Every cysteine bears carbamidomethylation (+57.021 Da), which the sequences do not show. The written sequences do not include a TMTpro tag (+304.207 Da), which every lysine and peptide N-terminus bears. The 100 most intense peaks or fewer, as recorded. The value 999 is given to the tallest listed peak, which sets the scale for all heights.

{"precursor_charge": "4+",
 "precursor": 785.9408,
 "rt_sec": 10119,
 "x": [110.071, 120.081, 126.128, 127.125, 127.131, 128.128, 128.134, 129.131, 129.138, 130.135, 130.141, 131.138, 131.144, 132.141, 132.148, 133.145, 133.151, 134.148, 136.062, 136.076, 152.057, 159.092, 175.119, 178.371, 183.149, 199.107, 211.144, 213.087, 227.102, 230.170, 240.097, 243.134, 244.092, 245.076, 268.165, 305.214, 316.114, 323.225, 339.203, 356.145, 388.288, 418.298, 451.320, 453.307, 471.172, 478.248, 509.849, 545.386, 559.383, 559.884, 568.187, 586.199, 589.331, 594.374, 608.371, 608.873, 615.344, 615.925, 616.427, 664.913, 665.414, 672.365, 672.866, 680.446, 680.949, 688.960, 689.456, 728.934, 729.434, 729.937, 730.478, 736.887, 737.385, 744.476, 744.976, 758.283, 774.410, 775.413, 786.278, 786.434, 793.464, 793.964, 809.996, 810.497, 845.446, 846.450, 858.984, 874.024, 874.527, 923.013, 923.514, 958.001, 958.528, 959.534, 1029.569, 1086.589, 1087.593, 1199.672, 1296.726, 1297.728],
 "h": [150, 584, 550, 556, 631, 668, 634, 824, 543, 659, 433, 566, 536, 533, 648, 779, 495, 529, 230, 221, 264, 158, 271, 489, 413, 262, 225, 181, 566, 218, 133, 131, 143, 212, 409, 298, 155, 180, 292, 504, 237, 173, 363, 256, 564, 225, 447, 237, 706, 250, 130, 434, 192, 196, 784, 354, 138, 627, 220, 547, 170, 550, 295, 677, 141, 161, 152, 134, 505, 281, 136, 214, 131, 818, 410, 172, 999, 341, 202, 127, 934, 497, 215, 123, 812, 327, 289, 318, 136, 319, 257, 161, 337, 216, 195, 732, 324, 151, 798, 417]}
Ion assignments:
y1 175.119
y5 589.331
y7 774.410
y8 845.446
y9 958.528
y10 1029.569
y11 1086.589
y12 1199.672
y13 1296.726
b5^2 608.371
b6^2 664.913
b7^2 729.434
b8^2 793.464
b9^2 858.984
b10^2 923.013
b3-98^2 453.307
b4-98^2 509.849
b5-98^2 559.383
b6-98^2 615.925
b7-98^2 680.446
b8-98^2 744.476
b9-98^2 809.996
b10-98^2 874.024
internal-PL-28 183.149
internal-PL 211.144
internal-LE 243.134
internal-PLG 268.165
internal-QPL 339.203
tag ion 305.214
tag reporter 126.128
tag reporter 127.125
tag reporter 127.131
tag reporter 128.128
tag reporter 128.134
tag reporter 129.131
tag reporter 129.138
tag reporter 130.135
tag reporter 130.141
tag reporter 131.138
tag reporter 131.144
tag reporter 132.141
tag reporter 132.148
tag reporter 133.145
tag reporter 133.151
tag reporter 134.148
b5-98^2 iso1 559.884
b5^2 iso1 608.873
b6-98^2 iso1 616.427
b6^2 iso1 665.414
b7-98^2 iso1 680.949
b7^2 iso1 729.937
b8-98^2 iso1 744.976
y7 iso1 775.413
b8^2 iso1 793.964
b9-98^2 iso1 810.497
y8 iso1 846.450
b10-98^2 iso1 874.527
b10^2 iso1 923.514
y9 iso1 959.534
y11 iso1 1087.593
y13 iso1 1297.728
Peptide: KVS[Phospho]LVLEQMQPLGALAGQAELTR (confidence 99%)
Modifications: phosphorylation on S3
Molecular formula: C123[13C]14H237N32[15N]4O42PS
Calculated mass: 3139.7326 Da
Cleavages seen: 14 of 22
Order not shown by the fragments: K1-V5, G17-Q18, A19-T22

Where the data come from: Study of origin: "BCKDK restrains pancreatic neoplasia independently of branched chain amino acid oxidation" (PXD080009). In terms of species, the sample is from Mus musculus. The sample: material: pancreas tissue; extract: phosphopeptide enrichment (Fe-NTA). The enzyme used for digestion was trypsin. MS/MS on Orbitrap Fusion Lumos, fragmentation by HCD.